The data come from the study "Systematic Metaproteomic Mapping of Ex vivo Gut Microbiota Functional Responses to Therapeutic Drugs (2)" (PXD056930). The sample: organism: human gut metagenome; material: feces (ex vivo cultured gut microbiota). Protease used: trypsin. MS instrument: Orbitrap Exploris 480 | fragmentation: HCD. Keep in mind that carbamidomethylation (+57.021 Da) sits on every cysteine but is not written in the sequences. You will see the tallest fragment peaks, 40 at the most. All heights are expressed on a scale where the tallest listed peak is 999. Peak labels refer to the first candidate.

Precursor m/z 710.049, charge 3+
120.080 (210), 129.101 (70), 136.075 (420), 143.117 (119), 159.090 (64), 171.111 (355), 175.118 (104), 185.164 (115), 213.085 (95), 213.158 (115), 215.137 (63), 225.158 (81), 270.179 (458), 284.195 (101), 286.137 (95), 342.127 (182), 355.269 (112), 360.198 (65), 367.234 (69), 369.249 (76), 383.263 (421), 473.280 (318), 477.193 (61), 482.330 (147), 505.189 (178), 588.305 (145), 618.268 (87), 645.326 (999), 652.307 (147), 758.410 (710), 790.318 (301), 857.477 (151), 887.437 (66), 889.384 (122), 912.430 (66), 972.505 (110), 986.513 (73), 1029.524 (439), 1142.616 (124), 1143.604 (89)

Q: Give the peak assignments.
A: 175.118 y1; 360.198 y3; 473.280 y4; 588.305 y5; 645.326 y6; 758.410 y7; 857.477 y8; 972.505 y9; 1029.524 y10; 1142.616 y11; 171.111 b2; 270.179 b3; 383.263 b4; 482.330 b5; 986.513 b9; 143.117 a2; 355.269 a4; 185.164 int. VI-CO; 213.085 int. PD; 213.158 int. VI; 284.195 int. AVI; 286.137 int. LGD; 342.127 int. PDE; 505.189 int. PDEY; 618.268 int. PDEYL; 136.075 imm Y

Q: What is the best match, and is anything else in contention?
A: VAVIVPDEYLGDVIGDLNAR
Chance of being right: 99%

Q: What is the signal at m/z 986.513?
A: Peak at m/z 986.513, assigned b9: the first 9 residues (VAVIVPDEY), charge 1+.

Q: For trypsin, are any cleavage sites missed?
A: No, none.

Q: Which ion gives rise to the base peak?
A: The ion at m/z 645.326 is y6, corresponding to the last 6 residues (GDLNAR), charge 1+.

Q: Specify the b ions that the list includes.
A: b2, b3, b4, b5 and b9.